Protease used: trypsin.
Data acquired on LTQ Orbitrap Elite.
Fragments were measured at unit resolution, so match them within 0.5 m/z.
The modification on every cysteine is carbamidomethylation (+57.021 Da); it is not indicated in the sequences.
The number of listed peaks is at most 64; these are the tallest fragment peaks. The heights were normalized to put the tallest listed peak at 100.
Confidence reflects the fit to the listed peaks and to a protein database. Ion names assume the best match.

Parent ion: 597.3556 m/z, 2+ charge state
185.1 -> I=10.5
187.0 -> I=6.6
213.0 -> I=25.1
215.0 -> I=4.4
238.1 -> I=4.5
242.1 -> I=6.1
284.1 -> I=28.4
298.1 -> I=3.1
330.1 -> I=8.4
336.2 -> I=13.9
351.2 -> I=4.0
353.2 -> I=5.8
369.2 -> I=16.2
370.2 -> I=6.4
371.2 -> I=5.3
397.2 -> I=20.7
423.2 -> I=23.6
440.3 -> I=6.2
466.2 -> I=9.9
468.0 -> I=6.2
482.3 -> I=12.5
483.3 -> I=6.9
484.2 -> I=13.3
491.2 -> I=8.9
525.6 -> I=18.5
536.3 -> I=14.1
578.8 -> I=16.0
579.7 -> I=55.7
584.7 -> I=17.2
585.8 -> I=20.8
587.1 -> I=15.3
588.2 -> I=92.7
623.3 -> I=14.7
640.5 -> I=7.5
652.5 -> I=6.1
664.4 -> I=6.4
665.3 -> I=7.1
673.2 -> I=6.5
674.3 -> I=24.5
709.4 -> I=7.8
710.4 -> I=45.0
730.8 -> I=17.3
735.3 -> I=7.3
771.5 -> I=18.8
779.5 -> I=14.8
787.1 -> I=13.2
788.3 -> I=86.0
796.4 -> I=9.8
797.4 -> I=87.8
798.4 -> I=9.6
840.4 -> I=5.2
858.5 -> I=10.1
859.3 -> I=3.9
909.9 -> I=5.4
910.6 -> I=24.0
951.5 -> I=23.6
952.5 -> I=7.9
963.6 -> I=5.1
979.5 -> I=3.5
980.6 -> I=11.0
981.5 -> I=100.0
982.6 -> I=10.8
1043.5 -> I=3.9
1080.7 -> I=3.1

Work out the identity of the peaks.
185.1 = a2 | 213.0 = b2 | 284.1 = b3 | 336.2 = y3 | 369.2 = a4 | 397.2 = b4 | 423.2 = y4 | 466.2 = b5-H2O | 482.3 = y10-H2O 2+ | 484.2 = b5 | 491.2 = y10 2+ | 536.3 = y5 | 588.2 = precursor-H2O 2+ | 623.3 = y6 | 640.5 = b7-H2O | 710.4 = y7 | 771.5 = b8 | 797.4 = y8 | 798.4 = y8 13C | 840.4 = b9-H2O | 858.5 = b9 | 859.3 = b9 13C | 910.6 = y9 | 963.6 = y10-H2O | 981.5 = y10 | 982.6 = y10 13C | 1043.5 = b11 | 1080.7 = y11

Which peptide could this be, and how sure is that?
#1 IVALSSSLSNAK[+4.0251] (0.99)

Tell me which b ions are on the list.
b2, b3, b4, b5, b8, b9 and b11.

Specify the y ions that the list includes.
y3, y4, y5, y6, y7, y8, y9, y10 and y11.

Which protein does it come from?
U5 small nuclear ribonucleoprotein 200 kDa helicase (SNRNP200, O75643), residues 1487 to 1498.

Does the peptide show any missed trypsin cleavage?
No site was missed.